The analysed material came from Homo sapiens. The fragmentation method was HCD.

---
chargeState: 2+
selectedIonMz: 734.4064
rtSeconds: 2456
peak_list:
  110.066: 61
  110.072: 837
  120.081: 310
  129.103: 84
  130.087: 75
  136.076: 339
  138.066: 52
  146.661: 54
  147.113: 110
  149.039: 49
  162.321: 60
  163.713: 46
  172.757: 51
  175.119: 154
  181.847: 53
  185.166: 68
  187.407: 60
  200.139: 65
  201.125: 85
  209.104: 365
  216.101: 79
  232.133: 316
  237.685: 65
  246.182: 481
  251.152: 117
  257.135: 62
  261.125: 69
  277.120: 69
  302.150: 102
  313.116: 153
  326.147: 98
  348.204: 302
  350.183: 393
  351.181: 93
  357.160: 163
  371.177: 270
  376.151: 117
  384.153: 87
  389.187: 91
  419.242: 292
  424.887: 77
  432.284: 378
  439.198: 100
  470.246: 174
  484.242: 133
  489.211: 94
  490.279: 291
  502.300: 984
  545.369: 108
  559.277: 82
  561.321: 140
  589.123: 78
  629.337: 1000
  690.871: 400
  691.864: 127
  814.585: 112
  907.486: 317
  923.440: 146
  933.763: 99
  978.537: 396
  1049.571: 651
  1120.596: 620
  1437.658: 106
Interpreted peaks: 629.34: y13++ | 110.07: immonium H | 1049.57: y11+ | 1120.60: y12+ | 246.18: y2+ | 978.54: y10+ | 432.28: y4+ | 209.10: internal HA | 907.49: y9+ | 348.20: b3+ | 419.24: b4+ | 490.28: b5+ | 923.44: b10+ | 561.32: b6+ | 251.15: internal LH | 147.11: y1+ | 545.37: y5+ | 351.18: internal HAAA | 389.19: internal SGMI | 201.13: internal IS | 129.10: y1-H2O+ | 130.09: y1-NH3+
Best hit: PLHAAASSGMISVVK
Assignment confidence: 99%
PTMs: none; Formula: C64H110N18O19S; Error: +4.6 ppm; Intensity explained: 54%; Bond coverage: 9 of 14; From protein: Serine/threonine-protein phosphatase 6 regulatory ankyrin repeat subunit A (ANKRD28, O15084); Residues: 209-223; Taxon: Homo sapiens; Neutral mass: 1466.798 Da; Order taken from the database: P1-L2, S7-M10, S12-V13